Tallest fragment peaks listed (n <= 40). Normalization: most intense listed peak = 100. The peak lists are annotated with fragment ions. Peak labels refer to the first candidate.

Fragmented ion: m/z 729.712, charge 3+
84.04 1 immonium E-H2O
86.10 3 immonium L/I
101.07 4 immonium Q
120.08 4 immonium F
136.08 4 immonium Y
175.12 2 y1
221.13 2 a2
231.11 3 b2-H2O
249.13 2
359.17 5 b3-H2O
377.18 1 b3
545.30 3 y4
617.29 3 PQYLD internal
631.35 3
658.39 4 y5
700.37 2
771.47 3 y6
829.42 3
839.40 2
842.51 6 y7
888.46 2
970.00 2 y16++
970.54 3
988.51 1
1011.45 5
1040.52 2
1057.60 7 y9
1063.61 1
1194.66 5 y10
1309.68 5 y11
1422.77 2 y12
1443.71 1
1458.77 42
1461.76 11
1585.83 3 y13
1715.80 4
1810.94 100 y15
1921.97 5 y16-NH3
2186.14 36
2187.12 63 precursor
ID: FTQPQYLDHSQALIEQLR
Confidence: very strong
PTMs: none; Formula: C98H151N27O30; Matched intensity: 66%; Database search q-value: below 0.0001; Source protein: UPF0246 protein PS683_02872 (PS683_02872, A0A5E6TVP5); Measured neutral mass: 2186.114 Da

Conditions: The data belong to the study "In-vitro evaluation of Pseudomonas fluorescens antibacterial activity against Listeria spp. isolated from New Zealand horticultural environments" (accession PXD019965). This sample is of Pseudomonas fluorescens origin. Cultures grown 24 h in BHI broth, pelleted; whole-cell lysates urea-denatured, cysteines alkylated with iodoacetamide, trypsin digested; nanoLC-MS/MS on TripleTOF 6600 with information-dependent acquisition, ProteinPilot search against UniProt P. fluorescens. Sample conditions: material: cells; medium: BHI broth; time: 24 h growth; extract: whole-cell lysate, tryptic digest. Protease: trypsin. The mass spectrometer was TripleTOF 6600.